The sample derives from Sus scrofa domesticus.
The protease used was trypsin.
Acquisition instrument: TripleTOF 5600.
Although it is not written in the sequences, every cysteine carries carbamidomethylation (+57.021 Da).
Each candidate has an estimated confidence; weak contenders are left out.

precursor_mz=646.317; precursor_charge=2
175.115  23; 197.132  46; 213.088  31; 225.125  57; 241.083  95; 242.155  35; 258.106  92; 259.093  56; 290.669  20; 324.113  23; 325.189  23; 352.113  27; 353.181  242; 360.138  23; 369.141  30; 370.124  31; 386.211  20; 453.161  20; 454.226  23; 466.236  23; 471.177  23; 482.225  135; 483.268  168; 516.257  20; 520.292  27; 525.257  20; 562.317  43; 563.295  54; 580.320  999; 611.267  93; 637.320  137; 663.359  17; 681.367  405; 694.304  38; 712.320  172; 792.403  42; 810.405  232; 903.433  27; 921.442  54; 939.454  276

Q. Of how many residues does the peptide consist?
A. The peptide is 12 residues long.

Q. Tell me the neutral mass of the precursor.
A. 1290.619 Da, where the mass equals 2 times (m/z − 1.00728).

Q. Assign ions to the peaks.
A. 175.115: y_1 +R | 386.211: y_4 +GGP | 483.268: y_5 +P | 580.320: y_6 +P | 290.669: y_6++ | 681.367: y_7 +T | 810.405: y_8 +E | 939.454: y_9 +E | 225.125: b_2 +(-17.03)-QL | 353.181: b_3 +Q | 482.225: b_4 +E | 611.267: b_5 +E | 712.320: b_6 +T | 466.236: y_5-NH3 | 563.295: y_6-NH3 | 663.359: y_7-H2O | 792.403: y_8-H2O | 921.442: y_9-H2O | 525.257: y_10-H2O++ | 694.304: b_6-H2O | 197.132: a_2 | 325.189: a_3 | 454.226: a_4 | 637.320: precursor-H2O++ | 241.083: internal EE-H2O | 258.106: internal QE | 259.093: internal EE | 360.138: internal EET

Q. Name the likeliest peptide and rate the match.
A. (-17.03)-QLQEETPPGGPR 99%

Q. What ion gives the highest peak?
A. It is y_6 at m/z 580.320: the last 6 residues (PPGGPR), charge 1+.

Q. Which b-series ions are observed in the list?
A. b2, b3, b4, b5 and b6.

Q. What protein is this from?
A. NADH dehydrogenase [ubiquinone] 1 beta subcomplex subunit 9 (A0A8D1V2C8), residues 181 to 192; it is shared, with other genes numbering 6.

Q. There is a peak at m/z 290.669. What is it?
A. Assignment for m/z 290.669: y_6++, i.e. the last 6 residues (PPGGPR), charge 2+.